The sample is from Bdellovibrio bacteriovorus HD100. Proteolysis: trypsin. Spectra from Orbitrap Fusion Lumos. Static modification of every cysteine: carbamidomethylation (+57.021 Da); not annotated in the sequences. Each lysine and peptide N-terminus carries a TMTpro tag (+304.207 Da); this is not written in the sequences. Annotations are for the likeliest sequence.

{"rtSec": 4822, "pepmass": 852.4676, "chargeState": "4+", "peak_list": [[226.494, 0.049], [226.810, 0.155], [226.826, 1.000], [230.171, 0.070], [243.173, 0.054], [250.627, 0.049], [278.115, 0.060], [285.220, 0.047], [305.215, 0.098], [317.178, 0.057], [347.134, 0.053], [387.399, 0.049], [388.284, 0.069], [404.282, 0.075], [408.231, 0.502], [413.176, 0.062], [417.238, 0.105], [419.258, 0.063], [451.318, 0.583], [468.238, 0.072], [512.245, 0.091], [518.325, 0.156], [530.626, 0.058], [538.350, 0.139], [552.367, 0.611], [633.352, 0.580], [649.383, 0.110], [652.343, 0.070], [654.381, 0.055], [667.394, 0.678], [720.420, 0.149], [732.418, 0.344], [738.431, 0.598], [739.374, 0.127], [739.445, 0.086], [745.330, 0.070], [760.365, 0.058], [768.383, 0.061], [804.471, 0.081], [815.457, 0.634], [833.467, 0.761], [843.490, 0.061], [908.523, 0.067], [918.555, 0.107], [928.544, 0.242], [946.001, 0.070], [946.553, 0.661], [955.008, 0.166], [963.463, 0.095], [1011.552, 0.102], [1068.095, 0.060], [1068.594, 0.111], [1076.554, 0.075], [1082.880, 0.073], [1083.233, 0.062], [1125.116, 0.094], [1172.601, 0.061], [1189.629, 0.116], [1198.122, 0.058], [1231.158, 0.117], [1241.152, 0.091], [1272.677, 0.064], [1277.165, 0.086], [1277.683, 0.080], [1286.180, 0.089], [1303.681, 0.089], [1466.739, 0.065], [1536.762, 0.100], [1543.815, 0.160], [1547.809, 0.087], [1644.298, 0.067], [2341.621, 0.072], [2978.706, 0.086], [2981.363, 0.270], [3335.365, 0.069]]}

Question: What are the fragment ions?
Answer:
833.467 → b5
667.394 → y3
946.553 → b6
815.457 → b5-18
552.367 → y2
738.431 → y4
451.318 → y1
633.352 → b3
732.418 → b4
928.544 → b6-18
955.008 → b15^2+
518.325 → b2
720.420 → y4-18
1231.158 → y20^2+
1068.594 → b17^2+ M+1
649.383 → y3-18
918.555 → a6
1011.552 → b16^2+
305.215 → whole tag
1125.116 → b18^2+
1241.152 → b20-18^2+
512.245 → internal PNSNV
1277.165 → b21-17^2+
946.001 → b15-18^2+
1272.677 → y9
419.258 → b1
413.176 → internal PNSN
1068.095 → b17^2+
278.115 → internal NY
1198.122 → b19-17^2+

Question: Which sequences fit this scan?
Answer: NVDVTIPNSNVLNSHIINYSAVADTK
Est. probability: 0.99